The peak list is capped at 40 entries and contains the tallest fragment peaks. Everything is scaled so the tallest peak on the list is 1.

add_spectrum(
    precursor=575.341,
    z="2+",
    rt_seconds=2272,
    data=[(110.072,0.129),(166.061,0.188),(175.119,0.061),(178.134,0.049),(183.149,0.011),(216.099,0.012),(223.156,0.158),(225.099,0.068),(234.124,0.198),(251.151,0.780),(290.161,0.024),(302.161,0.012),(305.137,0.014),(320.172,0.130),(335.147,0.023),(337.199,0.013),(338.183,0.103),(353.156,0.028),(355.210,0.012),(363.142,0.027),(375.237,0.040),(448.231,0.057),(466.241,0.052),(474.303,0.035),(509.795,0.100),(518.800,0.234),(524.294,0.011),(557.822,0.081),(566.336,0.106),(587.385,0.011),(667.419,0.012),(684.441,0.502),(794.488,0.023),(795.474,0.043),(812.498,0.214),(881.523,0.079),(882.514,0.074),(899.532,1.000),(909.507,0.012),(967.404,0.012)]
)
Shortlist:
* LHSQPIVSIR | 99%
Modified residues: none
Formula: C51H88N16O14
Explained intensity: 84%
Bond coverage: 8 of 9
Source protein: Amyloid beta precursor protein binding family B member 2 (APBB2, Q92870)
Position in protein: 490-499
Organism: Homo sapiens
Observed mass: 1148.667 Da
Order not fixed by the main ion series: S8-I9
Annotation: 110.072: imm. H, 175.119: y1, 216.099: int. SQ, 223.156: a2, 225.099: int. HS, 251.151: b2, 320.172: b3-H2O, 335.147: int. HSQ-H2O, 338.183: b3, 353.156: int. HSQ, 375.237: y3, 448.231: b4-H2O, 466.241: b4, 474.303: y4, 509.795: y9-H2O²⁺, 518.800: y9²⁺, 566.336: precursor-H2O²⁺, 587.385: y5, 667.419: y6-NH3, 684.441: y6, 794.488: y7-H2O, 795.474: y7-NH3, 812.498: y7, 881.523: y8-H2O, 899.532: y8

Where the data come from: The sample under study is from Homo sapiens. Precursors were fragmented using HCD.